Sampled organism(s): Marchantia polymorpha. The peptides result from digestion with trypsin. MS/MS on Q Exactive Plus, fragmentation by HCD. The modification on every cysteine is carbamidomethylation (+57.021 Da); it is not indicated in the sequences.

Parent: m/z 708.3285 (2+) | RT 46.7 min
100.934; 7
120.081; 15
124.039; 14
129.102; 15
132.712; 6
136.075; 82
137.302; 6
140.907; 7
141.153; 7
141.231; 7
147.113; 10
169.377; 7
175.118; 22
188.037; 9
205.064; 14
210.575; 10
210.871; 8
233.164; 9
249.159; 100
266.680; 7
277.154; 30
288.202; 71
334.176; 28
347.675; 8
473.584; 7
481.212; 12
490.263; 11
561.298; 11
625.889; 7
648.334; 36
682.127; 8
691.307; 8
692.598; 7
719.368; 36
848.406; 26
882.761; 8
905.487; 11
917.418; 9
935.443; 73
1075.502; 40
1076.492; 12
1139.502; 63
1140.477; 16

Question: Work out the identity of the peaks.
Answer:
175.12 y1 +R
288.20 y2 +I
490.26 y4 +SD
561.30 y5 +A
648.33 y6 +S
719.37 y7 +A
848.41 y8 +E
935.44 y9 +S
1139.50 y11 +GM[Oxidation]
277.15 b2 +YL
334.18 b3 +G
481.21 b4 +M[Oxidation]
1075.50 y11-CH4SO
249.16 a2
205.06 int(GM[Oxidation])
136.08 immonium Y

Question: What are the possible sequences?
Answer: YLGM[Oxidation]SEASASDIR
Chance of being right: 0.99
Could also be: none found

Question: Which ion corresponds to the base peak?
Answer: The ion at m/z 249.159 is a2, corresponding to the first 2 residues (YL), charge 1+, minus CO.